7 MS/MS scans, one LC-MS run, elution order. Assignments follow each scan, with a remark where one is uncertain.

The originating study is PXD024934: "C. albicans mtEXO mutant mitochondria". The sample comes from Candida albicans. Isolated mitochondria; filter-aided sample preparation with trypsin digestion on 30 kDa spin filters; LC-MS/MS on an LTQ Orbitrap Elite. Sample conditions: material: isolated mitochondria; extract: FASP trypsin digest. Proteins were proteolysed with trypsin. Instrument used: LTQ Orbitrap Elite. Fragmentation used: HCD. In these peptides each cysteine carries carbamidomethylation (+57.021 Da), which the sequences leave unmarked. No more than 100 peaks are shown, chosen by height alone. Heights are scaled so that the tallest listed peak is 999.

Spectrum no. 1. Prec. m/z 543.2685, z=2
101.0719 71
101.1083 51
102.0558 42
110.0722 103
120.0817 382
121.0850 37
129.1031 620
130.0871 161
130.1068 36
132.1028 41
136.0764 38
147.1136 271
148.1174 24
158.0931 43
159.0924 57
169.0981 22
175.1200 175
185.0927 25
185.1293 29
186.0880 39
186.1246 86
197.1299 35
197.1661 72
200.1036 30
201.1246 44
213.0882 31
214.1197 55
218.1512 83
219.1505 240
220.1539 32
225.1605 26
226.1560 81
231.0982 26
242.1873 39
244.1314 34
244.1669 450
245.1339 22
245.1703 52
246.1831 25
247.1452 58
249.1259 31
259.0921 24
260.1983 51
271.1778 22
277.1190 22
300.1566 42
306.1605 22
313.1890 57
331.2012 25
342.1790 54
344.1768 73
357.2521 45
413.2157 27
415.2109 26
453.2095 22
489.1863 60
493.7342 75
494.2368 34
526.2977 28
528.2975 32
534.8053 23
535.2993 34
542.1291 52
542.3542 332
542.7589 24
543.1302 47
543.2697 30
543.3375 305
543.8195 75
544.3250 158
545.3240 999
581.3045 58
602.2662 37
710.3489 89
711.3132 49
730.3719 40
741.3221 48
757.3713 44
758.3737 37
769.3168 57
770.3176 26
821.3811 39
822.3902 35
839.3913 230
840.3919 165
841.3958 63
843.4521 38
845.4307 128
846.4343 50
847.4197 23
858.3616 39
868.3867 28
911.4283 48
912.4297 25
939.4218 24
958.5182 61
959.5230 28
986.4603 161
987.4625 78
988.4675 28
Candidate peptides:
- VFEEGNAVAK, carrying a sodium ion in place of a proton (+21.982 Da) at an undetermined site - 90%
Fragment ions:
* 129.1031 = y1-H2O
* 120.0817 = imm(F)
* 147.1136 = y1
* 219.1505 = a2
* 839.3913 = y8
* 840.3919 = a8
* 986.4603 = y9
* 130.0871 = y1-NH3
* 710.3489 = y7
* 218.1512 = y2
* 987.4625 = y9 isotope
* 493.7342 = y9++
* 841.3958 = a8 isotope
* 247.1452 = b2
* 769.3168 = b7
* 342.1790 = internal-GNAV
* 101.1083 = imm(K)
* 911.4283 = a9
* 741.3221 = a7
* 201.1246 = y2-NH3
* 102.0558 = imm(E)
* 821.3811 = y8-H2O
* 121.0850 = imm(F) isotope
* 130.1068 = y1-H2O isotope
* 822.3902 = y8-H2O isotope
* 494.2368 = y9++ isotope
* 220.1539 = a2 isotope
* 543.2697 = p++
* 868.3867 = b8
* 988.4675 = y9 2nd isotope
* 770.3176 = b7 isotope
* 912.4297 = a9 isotope
* 939.4218 = b9
* 148.1174 = y1 isotope

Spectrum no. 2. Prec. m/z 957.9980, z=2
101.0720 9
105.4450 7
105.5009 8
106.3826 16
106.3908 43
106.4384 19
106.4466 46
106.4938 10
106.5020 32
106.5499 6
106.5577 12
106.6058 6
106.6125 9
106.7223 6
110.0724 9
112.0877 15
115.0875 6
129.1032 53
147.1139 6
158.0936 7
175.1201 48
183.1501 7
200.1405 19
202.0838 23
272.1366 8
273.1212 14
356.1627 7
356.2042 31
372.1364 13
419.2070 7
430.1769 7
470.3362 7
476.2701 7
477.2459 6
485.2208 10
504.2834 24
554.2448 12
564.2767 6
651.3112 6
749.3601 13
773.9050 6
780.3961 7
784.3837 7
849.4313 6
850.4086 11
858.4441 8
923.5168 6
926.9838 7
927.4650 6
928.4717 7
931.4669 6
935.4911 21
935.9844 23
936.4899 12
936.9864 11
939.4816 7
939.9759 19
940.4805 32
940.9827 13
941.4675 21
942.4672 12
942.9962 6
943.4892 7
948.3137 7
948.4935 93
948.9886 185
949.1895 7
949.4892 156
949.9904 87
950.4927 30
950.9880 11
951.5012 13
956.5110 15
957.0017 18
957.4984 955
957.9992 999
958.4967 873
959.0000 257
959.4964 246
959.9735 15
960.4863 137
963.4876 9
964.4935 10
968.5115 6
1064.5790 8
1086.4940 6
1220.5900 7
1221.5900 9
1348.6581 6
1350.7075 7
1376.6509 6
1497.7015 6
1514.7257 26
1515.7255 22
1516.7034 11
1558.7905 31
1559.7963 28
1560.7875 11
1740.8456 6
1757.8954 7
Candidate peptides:
- QARPLQQELTGQSSTNR picked at isotope +1 - 99%
Fragment ions:
* 957.9992 = p++ isotope
* 957.4984 = p++
* 958.4967 = p++ 2nd isotope
* 959.0000 = p++ 3rd isotope
* 948.9886 = p-NH3++
* 949.4892 = p-NH3++ isotope
* 948.4935 = p-H2O++
* 949.9904 = p-NH3++ 2nd isotope
* 175.1201 = y1
* 1558.7905 = y14
* 356.2042 = b3
* 950.4927 = p-NH3++ 3rd isotope
* 1559.7963 = y14 isotope
* 112.0877 = imm(R-NH3)
* 273.1212 = internal-GQS
* 749.3601 = y7
* 1560.7875 = y14 2nd isotope
* 850.4086 = y8
* 964.4935 = y9 isotope
* 1221.5900 = y11 isotope
* 963.4876 = y9
* 101.0720 = a1
* 1064.5790 = b9
* 272.1366 = y2-NH3
* 1350.7075 = b12
* 1220.5900 = y11
* 158.0936 = y1-NH3
* 477.2459 = y4
* 849.4313 = y15-NH3++
* 1348.6581 = y12
* 564.2767 = y5

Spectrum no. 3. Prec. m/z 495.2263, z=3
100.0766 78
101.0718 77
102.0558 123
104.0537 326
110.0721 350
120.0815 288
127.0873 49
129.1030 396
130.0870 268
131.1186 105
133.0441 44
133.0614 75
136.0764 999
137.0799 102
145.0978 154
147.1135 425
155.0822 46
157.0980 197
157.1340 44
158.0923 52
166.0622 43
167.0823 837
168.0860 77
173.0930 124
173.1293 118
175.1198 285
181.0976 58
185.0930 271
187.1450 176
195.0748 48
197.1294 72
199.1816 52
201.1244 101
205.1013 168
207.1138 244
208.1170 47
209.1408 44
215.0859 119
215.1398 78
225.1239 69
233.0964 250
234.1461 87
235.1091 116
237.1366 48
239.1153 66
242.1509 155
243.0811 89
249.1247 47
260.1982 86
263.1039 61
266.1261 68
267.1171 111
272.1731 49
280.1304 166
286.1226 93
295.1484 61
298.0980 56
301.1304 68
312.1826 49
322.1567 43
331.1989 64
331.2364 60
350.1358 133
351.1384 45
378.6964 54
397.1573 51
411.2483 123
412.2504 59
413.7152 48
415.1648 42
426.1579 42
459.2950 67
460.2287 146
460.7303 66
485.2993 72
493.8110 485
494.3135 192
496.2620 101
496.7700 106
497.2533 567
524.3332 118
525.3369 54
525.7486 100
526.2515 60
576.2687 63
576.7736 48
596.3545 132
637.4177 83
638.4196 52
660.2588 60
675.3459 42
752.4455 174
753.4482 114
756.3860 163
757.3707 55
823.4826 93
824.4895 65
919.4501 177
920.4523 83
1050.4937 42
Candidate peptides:
- EMATMYCHQALK picked at isotope +1 - 99%
Fragment ions:
* 136.0764 = imm(Y)
* 147.1135 = y1
* 129.1030 = y1-H2O
* 110.0721 = imm(H)
* 104.0537 = imm(M)
* 130.0870 = y1-NH3
* 233.0964 = a2
* 919.4501 = y7
* 756.3860 = y6
* 460.2287 = y7++
* 596.3545 = y5
* 102.0558 = a1
* 137.0799 = imm(Y) isotope
* 525.7486 = y8++
* 243.0811 = b2-H2O
* 260.1982 = y2
* 920.4523 = y7 isotope
* 101.0718 = imm(Q)
* 459.2950 = y4
* 460.7303 = y7++ isotope
* 576.2687 = y9++
* 331.2364 = y3
* 526.2515 = y8++ isotope
* 378.6964 = y6++
* 576.7736 = y9++ isotope
* 133.0441 = imm(C(cam))
* 415.1648 = b4-H2O
* 1050.4937 = y8
* 426.1579 = internal-CHQ

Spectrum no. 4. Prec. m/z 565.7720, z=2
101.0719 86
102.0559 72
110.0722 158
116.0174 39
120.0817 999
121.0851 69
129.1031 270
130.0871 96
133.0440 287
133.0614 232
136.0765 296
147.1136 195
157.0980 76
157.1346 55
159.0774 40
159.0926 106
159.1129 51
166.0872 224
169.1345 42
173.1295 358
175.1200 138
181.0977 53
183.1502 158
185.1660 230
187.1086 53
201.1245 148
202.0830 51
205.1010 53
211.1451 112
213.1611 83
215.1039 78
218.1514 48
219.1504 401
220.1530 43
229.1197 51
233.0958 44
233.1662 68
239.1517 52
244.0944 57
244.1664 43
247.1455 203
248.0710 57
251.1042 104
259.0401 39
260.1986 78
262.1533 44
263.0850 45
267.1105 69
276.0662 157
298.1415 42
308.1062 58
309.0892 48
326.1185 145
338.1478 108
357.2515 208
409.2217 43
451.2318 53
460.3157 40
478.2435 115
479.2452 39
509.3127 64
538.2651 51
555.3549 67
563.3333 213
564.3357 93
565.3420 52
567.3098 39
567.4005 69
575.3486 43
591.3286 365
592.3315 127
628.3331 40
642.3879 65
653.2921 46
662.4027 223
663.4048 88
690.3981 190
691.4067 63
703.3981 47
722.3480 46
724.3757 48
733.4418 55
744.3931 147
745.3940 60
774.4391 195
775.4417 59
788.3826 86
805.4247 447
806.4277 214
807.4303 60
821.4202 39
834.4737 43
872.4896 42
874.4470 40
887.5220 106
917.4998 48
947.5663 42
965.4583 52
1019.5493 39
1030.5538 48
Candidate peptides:
- RYTGIVDCF - 98%
Fragment ions:
* 120.0817 = imm(F)
* 805.4247 = b7
* 591.3286 = b5
* 136.0765 = imm(Y)
* 133.0440 = imm(C(cam))
* 166.0872 = y1
* 662.4027 = a6
* 806.4277 = b7 isotope
* 563.3333 = a5
* 690.3981 = b6
* 326.1185 = y2
* 592.3315 = b5 isotope
* 478.2435 = b4
* 564.3357 = a5 isotope
* 663.4048 = a6 isotope
* 121.0851 = imm(F) isotope
* 691.4067 = b6 isotope
* 807.4303 = b7 2nd isotope
* 308.1062 = y2-H2O
* 965.4583 = b8
* 565.3420 = a5 2nd isotope
* 479.2452 = b4 isotope

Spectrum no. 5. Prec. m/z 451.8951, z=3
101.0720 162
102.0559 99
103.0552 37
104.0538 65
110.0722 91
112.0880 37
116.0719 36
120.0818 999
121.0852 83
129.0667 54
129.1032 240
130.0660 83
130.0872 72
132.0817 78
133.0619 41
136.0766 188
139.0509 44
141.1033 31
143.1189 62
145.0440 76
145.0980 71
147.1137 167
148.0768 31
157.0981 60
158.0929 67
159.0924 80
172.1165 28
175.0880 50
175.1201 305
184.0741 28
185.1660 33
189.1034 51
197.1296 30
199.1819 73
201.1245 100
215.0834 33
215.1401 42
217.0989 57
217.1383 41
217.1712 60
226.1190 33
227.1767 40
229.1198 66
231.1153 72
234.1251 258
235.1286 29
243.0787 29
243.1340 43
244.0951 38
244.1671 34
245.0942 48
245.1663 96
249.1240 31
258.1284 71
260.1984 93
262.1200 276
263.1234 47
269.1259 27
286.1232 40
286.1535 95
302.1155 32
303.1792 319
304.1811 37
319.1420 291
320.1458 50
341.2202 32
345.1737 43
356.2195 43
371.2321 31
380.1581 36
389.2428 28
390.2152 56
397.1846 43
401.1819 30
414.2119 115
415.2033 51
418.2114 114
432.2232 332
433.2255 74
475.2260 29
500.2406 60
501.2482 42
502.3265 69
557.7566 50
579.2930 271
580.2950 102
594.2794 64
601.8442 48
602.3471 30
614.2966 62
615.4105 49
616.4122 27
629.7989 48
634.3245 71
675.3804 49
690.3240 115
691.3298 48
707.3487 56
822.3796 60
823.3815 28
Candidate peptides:
- NFGVLDQFEQR picked at isotope +1 - 99%
Fragment ions:
* 120.0818 = imm(F)
* 432.2232 = y3
* 303.1792 = y2
* 175.1201 = y1
* 319.1420 = b3
* 262.1200 = b2
* 579.2930 = y4
* 234.1251 = a2
* 129.1032 = internal-GV-CO
* 101.0720 = imm(Q)
* 414.2119 = y3-H2O
* 690.3240 = y5-NH3
* 418.2114 = b4
* 580.2950 = y4 isotope
* 201.1245 = internal-LD-CO
* 102.0559 = imm(E)
* 286.1535 = y2-NH3
* 121.0852 = imm(F) isotope
* 433.2255 = y3 isotope
* 158.0929 = y1-NH3
* 229.1198 = internal-LD
* 822.3796 = y6
* 157.0981 = internal-GV
* 390.2152 = a4
* 707.3487 = y5
* 320.1458 = b3 isotope
* 691.3298 = y5-NH3 isotope
* 245.0942 = b2-NH3
* 263.1234 = b2 isotope
* 345.1737 = y5-H2O++
* 244.0951 = internal-DQ
* 112.0880 = imm(R-NH3)
* 304.1811 = y2 isotope
* 302.1155 = b3-NH3
* 401.1819 = b4-NH3
* 235.1286 = a2 isotope
* 823.3815 = y6 isotope

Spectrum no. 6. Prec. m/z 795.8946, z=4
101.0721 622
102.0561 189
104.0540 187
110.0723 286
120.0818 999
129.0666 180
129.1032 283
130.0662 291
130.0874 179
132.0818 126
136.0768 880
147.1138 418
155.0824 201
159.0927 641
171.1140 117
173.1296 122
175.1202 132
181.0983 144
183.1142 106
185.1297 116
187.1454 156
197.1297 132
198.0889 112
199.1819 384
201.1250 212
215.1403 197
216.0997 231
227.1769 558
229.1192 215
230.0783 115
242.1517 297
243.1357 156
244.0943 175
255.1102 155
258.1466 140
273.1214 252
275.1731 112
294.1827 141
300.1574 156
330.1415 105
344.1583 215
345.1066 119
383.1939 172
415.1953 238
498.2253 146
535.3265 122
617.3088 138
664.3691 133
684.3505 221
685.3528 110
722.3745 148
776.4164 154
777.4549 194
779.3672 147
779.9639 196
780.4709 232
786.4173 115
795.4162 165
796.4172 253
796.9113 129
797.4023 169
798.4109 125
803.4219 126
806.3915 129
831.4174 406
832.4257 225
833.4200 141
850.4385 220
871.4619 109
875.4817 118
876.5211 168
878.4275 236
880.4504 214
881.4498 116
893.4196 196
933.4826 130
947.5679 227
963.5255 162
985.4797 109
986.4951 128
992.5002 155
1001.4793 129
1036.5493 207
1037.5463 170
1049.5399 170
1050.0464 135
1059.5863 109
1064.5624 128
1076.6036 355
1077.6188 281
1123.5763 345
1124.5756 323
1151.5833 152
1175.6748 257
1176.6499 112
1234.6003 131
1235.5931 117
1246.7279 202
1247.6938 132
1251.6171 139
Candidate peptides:
- ALSHQFFPGLDDGGDALTWSTLQDVDVFK picked at isotope +1 - 99%
Fragment ions:
* 120.0818 = imm(F)
* 159.0927 = imm(W)
* 101.0721 = imm(Q)
* 147.1138 = y1
* 831.4174 = b7
* 110.0723 = imm(H)
* 129.1032 = y1-H2O
* 832.4257 = b7 isotope
* 684.3505 = b6
* 850.4385 = y7
* 130.0874 = y1-NH3
* 244.0943 = internal-GDA
* 383.1939 = internal-PGLD
* 963.5255 = y8
* 300.1574 = internal-DAL
* 776.4164 = y13++
* 1151.5833 = y10
* 722.3745 = y6
* 779.3672 = b15++
* 498.2253 = internal-PGLDD
* 294.1827 = y2
* 197.1297 = y3++
* 1064.5624 = y9
* 803.4219 = y14-NH3++
* 345.1066 = internal-DDGG
* 185.1297 = b2
* 230.0783 = internal-DGG
* 685.3528 = b6 isotope
* 985.4797 = b9

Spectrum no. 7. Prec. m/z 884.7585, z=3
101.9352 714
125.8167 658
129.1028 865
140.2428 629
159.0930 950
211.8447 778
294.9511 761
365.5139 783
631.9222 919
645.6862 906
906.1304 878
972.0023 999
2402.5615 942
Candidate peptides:
- KWYFSSQQDLDDSLGFANMTLGK picked at isotope +1 - 40%
Fragment ions:
* 159.0930 = imm(W)
* 129.1028 = y1-H2O